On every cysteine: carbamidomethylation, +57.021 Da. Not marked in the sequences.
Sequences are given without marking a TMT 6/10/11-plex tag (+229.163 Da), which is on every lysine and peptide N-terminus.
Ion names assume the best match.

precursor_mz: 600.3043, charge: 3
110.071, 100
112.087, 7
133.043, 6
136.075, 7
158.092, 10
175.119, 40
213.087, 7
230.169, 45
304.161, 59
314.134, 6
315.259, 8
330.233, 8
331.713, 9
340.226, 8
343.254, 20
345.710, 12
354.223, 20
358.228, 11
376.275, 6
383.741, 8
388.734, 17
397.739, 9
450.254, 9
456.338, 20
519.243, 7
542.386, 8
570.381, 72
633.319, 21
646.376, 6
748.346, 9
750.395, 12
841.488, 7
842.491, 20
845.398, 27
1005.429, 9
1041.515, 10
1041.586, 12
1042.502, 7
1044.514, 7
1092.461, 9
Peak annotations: 175.119 y1 +R, 304.161 y2 +E, 633.319 y5 +TID, 748.346 y6 +D, 845.398 y7 +P, 1005.429 y8 +C, 1092.461 y9 +S, 343.254 b1 +I, 456.338 b2 +I, 570.381 b3 +N, 354.223 b4++ +H, 397.739 b5++ +S, 158.092 y1-NH3, 345.710 b4-NH3++, 388.734 b5-H2O++, 315.259 a1, 542.386 a3, 213.087 int(PD), 314.134 int(PDT), 110.071 H immonium, 112.087 R-NH3 immonium, 133.043 C(cam) immonium, 230.169 whole tag
Suggested sequence: IINHSCPDTIDER
Posterior probability: 0.99
Molecular formula: C72[13C]4H124N21[15N]O26S
Share of listed intensity explained: 78%
Bond coverage: 10 of 12
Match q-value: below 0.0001
Residues whose order the peaks leave open: T9-D11

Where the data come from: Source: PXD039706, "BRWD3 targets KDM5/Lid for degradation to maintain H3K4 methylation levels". Source species: Drosophila melanogaster. Proteolytic enzyme: trypsin. Instrument: Orbitrap Fusion; fragmentation: HCD.